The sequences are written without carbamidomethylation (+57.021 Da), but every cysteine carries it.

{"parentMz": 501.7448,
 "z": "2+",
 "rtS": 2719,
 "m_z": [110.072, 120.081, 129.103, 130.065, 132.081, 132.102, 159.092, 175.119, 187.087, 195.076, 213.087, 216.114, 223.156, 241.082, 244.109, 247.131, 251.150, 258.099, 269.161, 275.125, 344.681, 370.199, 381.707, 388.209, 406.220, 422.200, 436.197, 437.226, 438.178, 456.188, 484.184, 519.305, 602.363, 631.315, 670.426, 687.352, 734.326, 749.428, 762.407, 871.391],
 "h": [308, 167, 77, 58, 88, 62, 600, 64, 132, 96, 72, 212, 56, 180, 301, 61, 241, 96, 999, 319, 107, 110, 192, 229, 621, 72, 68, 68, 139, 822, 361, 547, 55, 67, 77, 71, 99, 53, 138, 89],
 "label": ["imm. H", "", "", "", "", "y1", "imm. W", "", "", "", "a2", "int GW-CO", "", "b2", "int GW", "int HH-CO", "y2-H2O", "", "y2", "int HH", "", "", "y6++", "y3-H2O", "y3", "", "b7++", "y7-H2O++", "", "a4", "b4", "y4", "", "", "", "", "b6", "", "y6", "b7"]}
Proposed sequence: [Gln->pyro-Glu]-QEGWIHHL
Probability correct: 0.99
Close rivals: none found
Elemental formula: C47H63N13O12
Precursor mass error: +3.1 ppm
Bonds covered: 5 of 7
Precursor neutral mass: 1001.475 Da

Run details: The sample originates from Homo sapiens. The spectra were recorded with HCD fragmentation.